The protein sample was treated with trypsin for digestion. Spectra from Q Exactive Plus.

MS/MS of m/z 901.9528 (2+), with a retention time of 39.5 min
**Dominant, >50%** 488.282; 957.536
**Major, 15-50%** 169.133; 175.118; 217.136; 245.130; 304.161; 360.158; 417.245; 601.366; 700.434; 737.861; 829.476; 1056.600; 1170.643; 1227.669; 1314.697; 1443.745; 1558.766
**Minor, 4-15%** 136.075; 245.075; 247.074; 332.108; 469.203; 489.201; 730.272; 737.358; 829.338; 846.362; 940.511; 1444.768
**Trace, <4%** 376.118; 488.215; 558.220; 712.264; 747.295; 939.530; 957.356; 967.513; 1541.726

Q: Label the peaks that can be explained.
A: 175.118 -> y1, 304.161 -> y2, 417.245 -> y3, 488.282 -> y4, 601.366 -> y5, 700.434 -> y6, 829.476 -> y7, 957.536 -> y8, 1056.600 -> y9, 1170.643 -> y10, 1227.669 -> y11, 1314.697 -> y12, 1443.745 -> y13, 1558.766 -> y14, 245.130 -> b2, 360.158 -> b3, 489.201 -> b4, 747.295 -> b7, 846.362 -> b8, 939.530 -> y8-H2O, 940.511 -> y8-NH3, 558.220 -> b5-H2O, 730.272 -> b7-NH3, 829.338 -> b8-NH3, 217.136 -> a2, 245.075 -> int(DE), 247.074 -> int(MD), 332.108 -> int(DES), 376.118 -> int(MDE)

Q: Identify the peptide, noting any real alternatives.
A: LMDESGNVQEVLAIER
Chance of being right: 99%

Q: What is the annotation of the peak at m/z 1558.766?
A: m/z 1558.766 represents y14, namely the last 14 residues (DESGNVQEVLAIER), charge 1+.